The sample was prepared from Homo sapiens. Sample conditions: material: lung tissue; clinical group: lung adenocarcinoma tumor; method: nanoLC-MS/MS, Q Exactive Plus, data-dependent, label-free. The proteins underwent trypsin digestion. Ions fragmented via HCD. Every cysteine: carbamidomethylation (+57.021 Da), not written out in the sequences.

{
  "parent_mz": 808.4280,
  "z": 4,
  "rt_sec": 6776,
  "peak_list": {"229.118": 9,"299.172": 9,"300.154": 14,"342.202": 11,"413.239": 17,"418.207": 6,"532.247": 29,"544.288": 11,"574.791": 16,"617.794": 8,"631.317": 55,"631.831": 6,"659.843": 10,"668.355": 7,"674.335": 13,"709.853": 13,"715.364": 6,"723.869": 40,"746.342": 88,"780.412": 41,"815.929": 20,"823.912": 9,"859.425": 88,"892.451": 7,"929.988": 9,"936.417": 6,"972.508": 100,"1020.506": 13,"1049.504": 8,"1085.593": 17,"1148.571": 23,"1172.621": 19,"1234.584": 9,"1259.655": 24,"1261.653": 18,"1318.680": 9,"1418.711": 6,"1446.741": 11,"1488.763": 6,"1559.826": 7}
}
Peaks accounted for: internal VE 229.118 | internal QLG 299.172 | internal VEA 300.154 | b3+ 342.202 | b4+ 413.239 | y3+ 418.207 | y4+ 532.247 | b11++ 574.791 | y5+ 631.317 | b13++ 659.843 | b14-NH3++ 715.364 | b14++ 723.869 | y6+ 746.342 | b15++ 780.412 | b16++ 815.929 | y7+ 859.425 | b9+ 892.451 | b18++ 929.988 | y8+ 972.508 | b10+ 1020.506 | y9+ 1085.593 | b11+ 1148.571 | y10+ 1172.621 | y11+ 1259.655 | b12+ 1261.653 | b13+ 1318.680 | b14+ 1446.741 | b15+ 1559.826
Match: LVEAAEAHAQQLGQLALN(+0.98)LSSIILDVNQDR
Confidence in the match: confident
Elemental formula: C139H232N40O48; Precursor mass error: -3.5 ppm; Intensity explained: 88%; From protein: Laminin subunit alpha-5 (LAMA5, O15230); Measured neutral mass: 3229.683 Da; Stretches of unproven order: L1-E3, A5-A9, L17-N18, Q28-R30